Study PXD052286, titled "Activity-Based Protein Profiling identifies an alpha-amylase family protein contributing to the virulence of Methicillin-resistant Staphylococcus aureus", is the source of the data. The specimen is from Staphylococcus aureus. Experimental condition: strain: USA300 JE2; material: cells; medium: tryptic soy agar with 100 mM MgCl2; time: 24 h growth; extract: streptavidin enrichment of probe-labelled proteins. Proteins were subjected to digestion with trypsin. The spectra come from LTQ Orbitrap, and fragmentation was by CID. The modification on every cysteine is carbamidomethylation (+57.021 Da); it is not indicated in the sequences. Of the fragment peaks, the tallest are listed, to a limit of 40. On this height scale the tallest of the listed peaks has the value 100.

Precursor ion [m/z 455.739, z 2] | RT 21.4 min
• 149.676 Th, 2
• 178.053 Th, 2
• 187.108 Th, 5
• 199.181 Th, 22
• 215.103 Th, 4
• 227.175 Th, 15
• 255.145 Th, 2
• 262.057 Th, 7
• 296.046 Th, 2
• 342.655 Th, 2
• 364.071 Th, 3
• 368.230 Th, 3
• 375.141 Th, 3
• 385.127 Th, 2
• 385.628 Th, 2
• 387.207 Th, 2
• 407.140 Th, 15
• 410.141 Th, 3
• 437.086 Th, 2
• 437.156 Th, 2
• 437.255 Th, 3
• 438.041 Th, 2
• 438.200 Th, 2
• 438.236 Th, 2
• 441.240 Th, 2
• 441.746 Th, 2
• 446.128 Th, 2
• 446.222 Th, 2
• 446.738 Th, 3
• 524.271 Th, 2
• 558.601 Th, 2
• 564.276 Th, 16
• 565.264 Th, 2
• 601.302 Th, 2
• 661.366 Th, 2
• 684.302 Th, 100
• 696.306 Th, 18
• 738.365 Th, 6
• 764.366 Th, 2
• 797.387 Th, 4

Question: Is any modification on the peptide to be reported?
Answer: No, there is none to report.

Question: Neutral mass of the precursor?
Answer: 909.463 Da, i.e. (m/z − 1.00728) × 2.

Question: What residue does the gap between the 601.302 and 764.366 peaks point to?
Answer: The distance between the peaks is 163.064, which fits the residue mass of tyrosine (Y), 163.063.

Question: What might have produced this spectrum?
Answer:
  LICDVYK (99%)

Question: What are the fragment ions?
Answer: 187.108 is internal-DV-CO; 199.181 is a2; 215.103 is internal-DV; 227.175 is b2; 342.655 is y5++; 387.207 is b3; 446.738 is precursor-H2O++; 524.271 is y4; 601.302 is b5; 684.302 is y5; 764.366 is b6; 797.387 is y6

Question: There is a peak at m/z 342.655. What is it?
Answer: m/z 342.655 is assigned as y5++, that is, the last 5 residues (CDVYK), charge 2+.

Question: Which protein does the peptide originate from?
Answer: Glutamine synthetase (glnA, P0A040), residues 94 to 100 (shared; other genes: 5).

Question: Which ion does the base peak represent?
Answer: The annotation at m/z 684.302 is y5, which stands for the last 5 residues (CDVYK), charge 1+.

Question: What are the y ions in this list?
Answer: y4, y5 and y6.